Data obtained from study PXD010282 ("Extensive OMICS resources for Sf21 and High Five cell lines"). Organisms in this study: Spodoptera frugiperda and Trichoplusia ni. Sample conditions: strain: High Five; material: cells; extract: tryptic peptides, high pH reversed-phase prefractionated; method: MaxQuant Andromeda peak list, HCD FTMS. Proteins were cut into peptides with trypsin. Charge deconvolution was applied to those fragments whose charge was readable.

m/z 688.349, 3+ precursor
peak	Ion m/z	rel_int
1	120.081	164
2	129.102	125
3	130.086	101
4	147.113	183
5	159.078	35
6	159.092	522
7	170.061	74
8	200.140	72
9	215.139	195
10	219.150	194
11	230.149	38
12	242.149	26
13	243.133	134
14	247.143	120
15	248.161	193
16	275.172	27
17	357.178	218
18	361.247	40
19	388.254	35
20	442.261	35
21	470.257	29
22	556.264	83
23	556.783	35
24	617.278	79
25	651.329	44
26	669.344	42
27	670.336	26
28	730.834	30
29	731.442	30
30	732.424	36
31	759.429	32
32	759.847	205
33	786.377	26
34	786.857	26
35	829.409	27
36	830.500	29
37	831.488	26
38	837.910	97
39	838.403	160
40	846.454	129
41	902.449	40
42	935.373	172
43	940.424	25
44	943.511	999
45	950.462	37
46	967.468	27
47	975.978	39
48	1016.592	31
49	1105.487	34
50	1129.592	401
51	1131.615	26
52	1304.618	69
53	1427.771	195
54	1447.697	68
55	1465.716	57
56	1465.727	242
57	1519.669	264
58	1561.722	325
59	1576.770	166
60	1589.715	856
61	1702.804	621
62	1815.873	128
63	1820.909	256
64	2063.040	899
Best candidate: LENLQPSDLGQVGEAIITK plus a calcium ion in place of two protons (+37.947 Da), site not determined
Confidence in the match: 0.90
Matched peaks: 2063.040: parent | 1589.715: b15 | 1702.804: b16 | 1561.722: a15 | 1820.909: y17 | 357.178: b3 | 215.139: a2 | 248.161: y2 | 147.113: y1 | 935.373: b8 | 1576.770: y15-17 | 243.133: b2 | 1815.873: b17 | 129.102: y1-18 | 130.086: y1-17 | 1447.697: y14-18 | 1465.716: y14 | 361.247: y3 | 902.449: y17-17^2 | 230.149: y2-18 | 1105.487: b10 | 731.442: y7 | 830.500: y8 | 470.257: b4